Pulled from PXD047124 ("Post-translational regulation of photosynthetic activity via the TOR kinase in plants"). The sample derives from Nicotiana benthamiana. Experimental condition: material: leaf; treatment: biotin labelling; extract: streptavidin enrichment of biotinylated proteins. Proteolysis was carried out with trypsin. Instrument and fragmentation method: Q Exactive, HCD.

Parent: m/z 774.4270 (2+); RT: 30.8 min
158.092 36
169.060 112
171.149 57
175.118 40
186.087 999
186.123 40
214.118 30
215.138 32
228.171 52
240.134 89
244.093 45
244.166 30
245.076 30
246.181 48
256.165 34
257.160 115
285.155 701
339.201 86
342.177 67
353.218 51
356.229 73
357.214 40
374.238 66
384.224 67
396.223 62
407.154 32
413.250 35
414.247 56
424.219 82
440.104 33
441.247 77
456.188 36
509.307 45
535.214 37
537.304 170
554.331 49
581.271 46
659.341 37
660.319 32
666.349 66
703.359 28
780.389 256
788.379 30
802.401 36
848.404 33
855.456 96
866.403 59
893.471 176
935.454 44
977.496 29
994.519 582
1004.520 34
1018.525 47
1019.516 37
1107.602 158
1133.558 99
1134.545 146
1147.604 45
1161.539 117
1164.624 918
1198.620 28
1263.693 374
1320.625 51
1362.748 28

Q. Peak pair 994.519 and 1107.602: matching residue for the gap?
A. Peak-to-peak difference 113.083; matches leucine or isoleucine (L/I), residue mass 113.084.

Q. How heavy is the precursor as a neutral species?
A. 1546.839 Da, found by subtracting 1.00728 from the m/z and multiplying the difference by 2.

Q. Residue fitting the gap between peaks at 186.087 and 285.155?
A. Taking the difference yields 99.068, in agreement with valine (V), residue mass 99.068.

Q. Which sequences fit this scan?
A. {"ANVVGITINEYQVK": 0.99}

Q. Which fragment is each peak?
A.
a(2)+: 158.092
b(2)-NH3+: 169.060
b(2)+: 186.087
NV-CO internal: 186.123
NV internal: 214.118
IT internal: 215.138
y(2)-H2O+: 228.171
NE internal: 244.093
y(2)+: 246.181
VVG internal: 256.165
a(3)+: 257.160
b(3)+: 285.155
y(3)-H2O+: 356.229
y(3)-NH3+: 357.214
y(3)+: 374.238
b(4)+: 384.224
NEY internal: 407.154
a(5)+: 413.250
b(5)-NH3+: 424.219
b(5)+: 441.247
NEYQ internal: 535.214
y(4)+: 537.304
b(6)+: 554.331
y(5)+: 666.349
y(6)+: 780.389
y(7)+: 893.471
y(8)-NH3+: 977.496
y(8)+: 994.519
y(9)+: 1107.602
y(10)-NH3+: 1147.604
y(10)+: 1164.624
y(11)+: 1263.693
Likely co-fragmented peptide: AAEDPEFETFYTK, 2+, precursor 774.35. Ions: y(5)+ 659.341, y(6)+ 788.379, y(7)+ 935.454, y(9)+ 1161.539